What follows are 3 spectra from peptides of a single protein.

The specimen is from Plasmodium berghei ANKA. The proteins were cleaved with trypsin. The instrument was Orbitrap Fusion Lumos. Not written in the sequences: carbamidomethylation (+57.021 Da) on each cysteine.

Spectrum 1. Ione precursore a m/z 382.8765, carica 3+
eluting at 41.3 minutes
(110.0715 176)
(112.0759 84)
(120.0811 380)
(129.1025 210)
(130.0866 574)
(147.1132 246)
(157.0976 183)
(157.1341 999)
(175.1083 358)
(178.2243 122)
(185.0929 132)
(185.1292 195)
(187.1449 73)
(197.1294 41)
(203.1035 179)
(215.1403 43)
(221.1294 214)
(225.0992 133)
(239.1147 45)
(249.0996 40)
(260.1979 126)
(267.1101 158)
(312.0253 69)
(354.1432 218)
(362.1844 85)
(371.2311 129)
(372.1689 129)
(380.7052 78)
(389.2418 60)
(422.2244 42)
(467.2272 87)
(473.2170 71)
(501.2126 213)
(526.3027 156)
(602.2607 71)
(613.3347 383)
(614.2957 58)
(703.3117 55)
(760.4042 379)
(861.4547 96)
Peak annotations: 147.1132 y(1) +K, 260.1979 y(2) +L, 389.2418 y(3) +E, 526.3027 y(4) +H, 613.3347 y(5) +S, 760.4042 y(6) +F, 380.7052 y(6)^2+, 861.4547 y(7) +T, 185.1292 b(2) +AL, 129.1025 y(1)-H2O, 130.0866 y(1)-NH3, 371.2311 y(3)-H2O, 422.2244 y(7)-H2O^2+, 157.1341 a(2), 175.1083 internal-TT-CO, 185.0929 internal-TT-H2O, 187.1449 internal-LT-CO, 197.1294 internal-LT-H2O, 203.1035 internal-TT, 215.1403 internal-LT, 225.0992 internal-SH, 239.1147 internal-HE-CO, 249.0996 internal-HE-H2O, 267.1101 internal-HE, 354.1432 internal-SHE, 372.1689 internal-FSH, 467.2272 internal-SHEL, 473.2170 internal-TFSH, 501.2126 internal-FSHE, 110.0715 immonium H, 120.0811 immonium F
ID: ALTTFSHELK [99%]

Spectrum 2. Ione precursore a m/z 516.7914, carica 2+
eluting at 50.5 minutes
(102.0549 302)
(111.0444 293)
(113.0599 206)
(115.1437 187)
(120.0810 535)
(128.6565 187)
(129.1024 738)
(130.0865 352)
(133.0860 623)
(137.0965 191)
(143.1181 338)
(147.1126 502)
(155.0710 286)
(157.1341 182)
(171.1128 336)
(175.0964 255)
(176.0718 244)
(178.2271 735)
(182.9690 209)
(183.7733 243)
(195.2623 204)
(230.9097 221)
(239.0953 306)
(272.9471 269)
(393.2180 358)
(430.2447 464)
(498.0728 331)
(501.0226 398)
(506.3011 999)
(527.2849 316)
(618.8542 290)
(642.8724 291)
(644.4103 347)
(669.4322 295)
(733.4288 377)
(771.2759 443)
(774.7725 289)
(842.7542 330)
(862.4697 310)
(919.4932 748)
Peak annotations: 147.1126 y(1) +K, 393.2180 y(3) +M[+15.9949]V, 506.3011 y(4) +I, 733.4288 y(6) +NI, 862.4697 y(7) +E, 919.4932 y(8) +G, 171.1128 b(2) +LG, 527.2849 b(5) +ENI, 129.1024 y(1)-H2O, 130.0865 y(1)-NH3, 669.4322 y(6)-CH4SO, 143.1181 a(2), 102.0549 immonium E
ID: LGENIIM[+15.9949]VK [99%]

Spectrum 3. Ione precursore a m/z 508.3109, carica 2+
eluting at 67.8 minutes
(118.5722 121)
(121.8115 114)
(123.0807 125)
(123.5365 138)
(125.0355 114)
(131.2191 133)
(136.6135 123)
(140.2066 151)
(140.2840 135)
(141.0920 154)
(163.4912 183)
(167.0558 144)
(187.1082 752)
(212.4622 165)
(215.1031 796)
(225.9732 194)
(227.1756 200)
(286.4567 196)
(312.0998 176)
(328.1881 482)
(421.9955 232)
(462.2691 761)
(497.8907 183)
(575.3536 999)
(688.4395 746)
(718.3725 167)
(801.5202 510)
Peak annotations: 462.2691 y(4), 575.3536 y(5) +I, 688.4395 y(6) +L, 801.5202 y(7) +L, 215.1031 b(2) +DV, 328.1881 b(3) +L, 187.1082 a(2), 227.1756 internal-LL
ID: DVLLILSSR [99%]

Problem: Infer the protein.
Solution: Condensin-2 complex subunit D3, putative (PBANKA_0913000, A0A509ALG6).